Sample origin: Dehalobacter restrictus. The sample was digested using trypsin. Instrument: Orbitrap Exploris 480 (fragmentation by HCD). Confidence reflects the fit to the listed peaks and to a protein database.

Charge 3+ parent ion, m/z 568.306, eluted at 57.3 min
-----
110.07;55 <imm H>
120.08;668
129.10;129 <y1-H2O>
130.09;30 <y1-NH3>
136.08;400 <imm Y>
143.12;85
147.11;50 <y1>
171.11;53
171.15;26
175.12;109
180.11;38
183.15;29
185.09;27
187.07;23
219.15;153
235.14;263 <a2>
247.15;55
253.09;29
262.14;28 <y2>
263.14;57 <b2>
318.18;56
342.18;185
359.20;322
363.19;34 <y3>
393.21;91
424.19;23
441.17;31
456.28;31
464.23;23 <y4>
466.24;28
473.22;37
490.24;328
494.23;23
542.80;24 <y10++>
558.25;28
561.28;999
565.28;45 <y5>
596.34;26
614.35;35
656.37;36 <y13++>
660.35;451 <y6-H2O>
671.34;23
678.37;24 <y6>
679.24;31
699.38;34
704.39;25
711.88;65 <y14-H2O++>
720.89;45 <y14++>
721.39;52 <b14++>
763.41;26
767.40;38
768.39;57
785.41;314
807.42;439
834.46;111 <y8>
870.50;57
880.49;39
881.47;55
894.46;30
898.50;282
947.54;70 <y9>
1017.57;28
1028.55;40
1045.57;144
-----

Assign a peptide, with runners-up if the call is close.
YVEGLGHLGVITTTDK [99%]

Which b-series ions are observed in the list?
b2 and b14.

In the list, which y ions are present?
y1, y2, y3, y4, y5, y6, y8, y9, y10, y13 and y14.